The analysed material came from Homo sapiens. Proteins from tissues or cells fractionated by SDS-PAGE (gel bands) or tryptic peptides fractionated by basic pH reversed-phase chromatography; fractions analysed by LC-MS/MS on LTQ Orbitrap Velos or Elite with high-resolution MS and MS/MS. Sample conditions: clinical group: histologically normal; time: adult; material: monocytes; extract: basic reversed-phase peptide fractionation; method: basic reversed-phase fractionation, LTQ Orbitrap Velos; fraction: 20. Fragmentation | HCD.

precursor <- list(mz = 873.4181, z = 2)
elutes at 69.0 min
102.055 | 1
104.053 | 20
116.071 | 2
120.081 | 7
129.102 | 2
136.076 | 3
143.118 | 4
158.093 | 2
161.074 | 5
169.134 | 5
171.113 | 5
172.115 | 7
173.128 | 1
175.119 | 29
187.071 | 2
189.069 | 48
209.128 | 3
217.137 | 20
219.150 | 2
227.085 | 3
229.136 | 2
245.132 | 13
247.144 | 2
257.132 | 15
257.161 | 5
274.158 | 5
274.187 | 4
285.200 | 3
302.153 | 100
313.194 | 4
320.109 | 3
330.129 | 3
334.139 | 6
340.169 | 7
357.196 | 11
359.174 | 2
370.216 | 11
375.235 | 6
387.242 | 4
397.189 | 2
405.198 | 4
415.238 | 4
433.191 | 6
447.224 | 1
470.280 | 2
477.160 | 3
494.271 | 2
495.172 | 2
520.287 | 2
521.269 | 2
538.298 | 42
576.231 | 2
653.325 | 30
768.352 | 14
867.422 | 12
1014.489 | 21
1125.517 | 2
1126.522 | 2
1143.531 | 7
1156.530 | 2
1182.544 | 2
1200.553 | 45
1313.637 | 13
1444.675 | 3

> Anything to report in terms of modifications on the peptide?
No.

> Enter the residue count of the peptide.
15 residues long.

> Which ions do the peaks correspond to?
102.055 = immonium E, 104.053 = immonium M, 120.081 = immonium F, 136.076 = immonium Y, 143.118 = GL-CO internal, 158.093 = y1-NH3, 161.074 = a2, 171.113 = GL internal, 175.119 = y1, 187.071 = GE internal, 189.069 = b2, 217.137 = LM-CO internal, 219.150 = FV-CO internal, 245.132 = LM internal, 247.144 = FV internal, 257.161 = y2-NH3, 274.158 = a3, 274.187 = y2, 302.153 = b3, 330.129 = VDD internal, 334.139 = GEF internal, 375.235 = y3, 405.198 = a4, 415.238 = GLML internal, 433.191 = b4, 447.224 = LGEF internal, 495.172 = DDYT internal, 520.287 = y4-H2O, 521.269 = y4-NH3, 538.298 = y4, 653.325 = y5, 768.352 = y6, 867.422 = y7, 1014.489 = y8, 1125.517 = y9-H2O, 1126.522 = y9-H2O isotope, 1143.531 = y9, 1182.544 = y10-H2O, 1200.553 = y10, 1313.637 = y11, 1444.675 = y12

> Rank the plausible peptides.
MGLMLGEFVDDYTVR (confidence 0.99)

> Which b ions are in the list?
b2, b3 and b4.